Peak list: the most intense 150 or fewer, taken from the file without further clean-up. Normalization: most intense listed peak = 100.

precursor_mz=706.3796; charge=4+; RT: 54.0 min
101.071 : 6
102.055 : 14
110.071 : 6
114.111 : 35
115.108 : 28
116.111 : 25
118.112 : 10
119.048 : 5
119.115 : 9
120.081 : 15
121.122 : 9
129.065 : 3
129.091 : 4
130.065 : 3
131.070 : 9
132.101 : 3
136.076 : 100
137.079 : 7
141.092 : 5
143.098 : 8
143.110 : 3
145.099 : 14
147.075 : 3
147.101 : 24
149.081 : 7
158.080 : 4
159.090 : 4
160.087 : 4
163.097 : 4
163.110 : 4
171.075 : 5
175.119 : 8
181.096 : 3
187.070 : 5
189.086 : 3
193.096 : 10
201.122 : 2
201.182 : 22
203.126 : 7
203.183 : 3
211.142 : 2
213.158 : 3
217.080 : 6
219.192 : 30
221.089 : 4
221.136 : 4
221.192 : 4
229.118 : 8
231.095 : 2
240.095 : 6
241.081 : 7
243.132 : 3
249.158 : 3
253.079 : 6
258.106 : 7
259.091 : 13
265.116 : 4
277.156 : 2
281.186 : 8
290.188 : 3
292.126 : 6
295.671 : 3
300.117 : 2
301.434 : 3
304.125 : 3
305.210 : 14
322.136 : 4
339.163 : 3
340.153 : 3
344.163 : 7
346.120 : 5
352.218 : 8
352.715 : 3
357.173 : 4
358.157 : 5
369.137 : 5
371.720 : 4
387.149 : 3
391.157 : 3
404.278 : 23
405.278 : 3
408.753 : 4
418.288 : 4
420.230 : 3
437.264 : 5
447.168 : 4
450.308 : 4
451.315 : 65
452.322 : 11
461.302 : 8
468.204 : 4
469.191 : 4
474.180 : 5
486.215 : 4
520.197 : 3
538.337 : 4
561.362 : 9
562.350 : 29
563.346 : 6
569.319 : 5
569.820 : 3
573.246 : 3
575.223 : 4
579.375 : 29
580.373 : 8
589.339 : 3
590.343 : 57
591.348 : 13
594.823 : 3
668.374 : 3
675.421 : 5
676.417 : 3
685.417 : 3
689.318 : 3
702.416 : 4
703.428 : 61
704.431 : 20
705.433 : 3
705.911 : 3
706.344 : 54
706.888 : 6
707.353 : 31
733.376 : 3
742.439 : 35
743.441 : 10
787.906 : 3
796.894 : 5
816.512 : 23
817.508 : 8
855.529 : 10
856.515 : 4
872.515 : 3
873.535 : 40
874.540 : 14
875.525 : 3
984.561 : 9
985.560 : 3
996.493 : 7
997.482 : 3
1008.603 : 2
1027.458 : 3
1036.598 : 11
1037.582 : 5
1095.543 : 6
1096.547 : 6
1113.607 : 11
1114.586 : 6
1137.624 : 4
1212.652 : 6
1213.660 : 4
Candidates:
* (itraq8)-VGELLGYTSEEQVEELYQK(itraq8) [99%]
Modified residues: an iTRAQ 8-plex tag on the N-terminus and an iTRAQ 8-plex tag on K19
Chemical formula: C112[13C]14H200N28[15N]2O42
Error: +1.6 ppm
Matched intensity: 62%
Neutral mass: 2821.489 Da
Identified fragments:
y1: 451.315
y2: 579.375
y2++: 290.188
y3: 742.439
y3++: 371.720
y4: 855.529
y5: 984.561
y6: 1113.607
b1: 404.278
b2: 461.302
b3: 590.343
b4: 703.428
b5: 816.512
b6: 873.535
b7: 1036.598
y2-H2O: 561.362
b4-H2O: 685.417
a3: 562.350
a7: 1008.603
TS-H2O internal: 171.075
GE internal: 187.070
TS internal: 189.086
VE-CO internal: 201.122
SE internal: 217.080
VE internal: 229.118
EE-CO internal: 231.095
EQ-H2O internal: 240.095
EE-H2O internal: 241.081
EL internal: 243.132
LY-CO internal: 249.158
EQ internal: 258.106
EE internal: 259.091
YT internal: 265.116
LY internal: 277.156
YQ internal: 292.126
VEE internal: 358.157
EEQ-H2O internal: 369.137
EEQ internal: 387.149
TSEE internal: 447.168
SEEQ internal: 474.180
EEQV internal: 486.215
imm(Q): 101.071
imm(E): 102.055
imm(Y): 136.076
whole tag: 305.210
tag reporter: 114.111
tag reporter: 115.108
tag reporter: 116.111
tag reporter: 118.112
tag reporter: 119.115
tag reporter: 121.122
imm(Y) iso1: 137.079
b1 iso1: 405.278
y1 iso1: 452.322
y2 iso1: 580.373
b3 iso1: 591.348
b4 iso1: 704.431
b4 iso2: 705.433
y3 iso1: 743.441
b6 iso1: 874.540
y5 iso1: 985.560

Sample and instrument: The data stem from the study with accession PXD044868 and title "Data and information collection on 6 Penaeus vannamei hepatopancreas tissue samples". The sample material stems from Penaeus vannamei. Conditions of this sample: material: hepatopancreas; treatment: white spot syndrome virus infection; time: 12 h post infection. The proteins were cleaved with trypsin. Instrument for these spectra: Q Exactive HF.